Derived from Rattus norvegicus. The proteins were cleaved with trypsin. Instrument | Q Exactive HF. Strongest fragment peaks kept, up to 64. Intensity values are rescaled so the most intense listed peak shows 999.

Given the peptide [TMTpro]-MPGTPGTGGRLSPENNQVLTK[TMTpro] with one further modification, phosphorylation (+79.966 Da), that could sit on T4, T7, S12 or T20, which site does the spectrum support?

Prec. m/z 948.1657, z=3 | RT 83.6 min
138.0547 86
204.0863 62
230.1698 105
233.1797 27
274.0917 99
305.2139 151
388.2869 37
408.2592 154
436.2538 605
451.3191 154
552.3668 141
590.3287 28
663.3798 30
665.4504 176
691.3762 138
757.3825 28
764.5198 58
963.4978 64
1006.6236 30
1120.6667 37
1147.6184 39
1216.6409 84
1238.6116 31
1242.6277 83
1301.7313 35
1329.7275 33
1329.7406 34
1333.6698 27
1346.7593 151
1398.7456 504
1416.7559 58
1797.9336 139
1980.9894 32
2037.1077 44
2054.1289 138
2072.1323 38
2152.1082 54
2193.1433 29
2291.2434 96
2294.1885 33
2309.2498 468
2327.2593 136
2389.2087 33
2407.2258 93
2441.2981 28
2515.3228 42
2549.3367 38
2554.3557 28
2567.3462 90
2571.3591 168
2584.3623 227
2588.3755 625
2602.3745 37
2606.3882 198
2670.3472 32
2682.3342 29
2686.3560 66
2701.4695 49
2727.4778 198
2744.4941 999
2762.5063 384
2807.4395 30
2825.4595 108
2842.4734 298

The modification lies on S12, hence [TMTpro]-MPGTPGTGGRLS[Phospho]PENNQVLTK[TMTpro]. Judged by y10 2+ at 757.3825 and b10 at 1216.6409, the fit is to S12 and not to T7. Fits S12, not T4: b4 at 691.3762, b10 at 1216.6409 and y17 at 2152.1082. y2 at 552.3668, y3 at 665.4504 and y9 at 1346.7593: consistent with S12, not with T20.

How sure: 99%
Matched peaks:
436.25	b1
1398.75	b12-H3PO4
2309.25	y20-H3PO4
2842.47	precursor
665.45	y3
408.26	a1
451.32	y1
1346.76	y9
305.21	tag ion
552.37	y2
2054.13	y17-H3PO4
691.38	b4
2407.23	y20
1216.64	b10
764.52	y4
2152.11	y17
1120.67	y7
1301.73	a11
2389.21	y20-H2O
1329.73	b11
2294.19	b20-H3PO4
1980.99	b17-H3PO4
663.38	a4
1006.62	y6
2193.14	b19-H3PO4
757.38	y10 2+
590.33	b3